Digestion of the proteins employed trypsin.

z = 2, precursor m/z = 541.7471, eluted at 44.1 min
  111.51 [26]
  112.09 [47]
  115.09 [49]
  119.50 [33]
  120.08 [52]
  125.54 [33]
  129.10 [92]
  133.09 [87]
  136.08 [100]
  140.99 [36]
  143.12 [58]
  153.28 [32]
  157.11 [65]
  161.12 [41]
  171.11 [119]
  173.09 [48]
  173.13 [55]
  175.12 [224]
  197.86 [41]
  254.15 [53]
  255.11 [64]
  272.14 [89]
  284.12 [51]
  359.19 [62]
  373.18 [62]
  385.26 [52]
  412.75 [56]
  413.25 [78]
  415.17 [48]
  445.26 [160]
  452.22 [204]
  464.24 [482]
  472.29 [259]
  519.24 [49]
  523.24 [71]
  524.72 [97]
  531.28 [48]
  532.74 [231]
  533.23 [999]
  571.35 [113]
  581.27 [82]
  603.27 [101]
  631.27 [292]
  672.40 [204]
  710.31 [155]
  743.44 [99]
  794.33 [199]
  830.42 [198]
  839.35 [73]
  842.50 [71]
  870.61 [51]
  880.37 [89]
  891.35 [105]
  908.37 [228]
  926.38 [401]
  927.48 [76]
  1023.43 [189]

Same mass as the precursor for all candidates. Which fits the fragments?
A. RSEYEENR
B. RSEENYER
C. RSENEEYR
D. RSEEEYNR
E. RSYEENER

D, sequence RSEEEYNR.

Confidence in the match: confident, 99%
Labelled peaks: 533.23 is p-NH3 2+; 926.38 is y7; 631.27 is b5; 532.74 is p-H2O 2+; 908.37 is b7; 175.12 is y1; 452.22 is y3; 794.33 is b6; 710.31 is y5; 891.35 is b7-NH3; 603.27 is a5; 136.08 is imm Y; 880.37 is a7; 272.14 is y2-NH3; 581.27 is y4; 839.35 is y6; 157.11 is y1-H2O; 373.18 is b3; 112.09 is imm R-NH3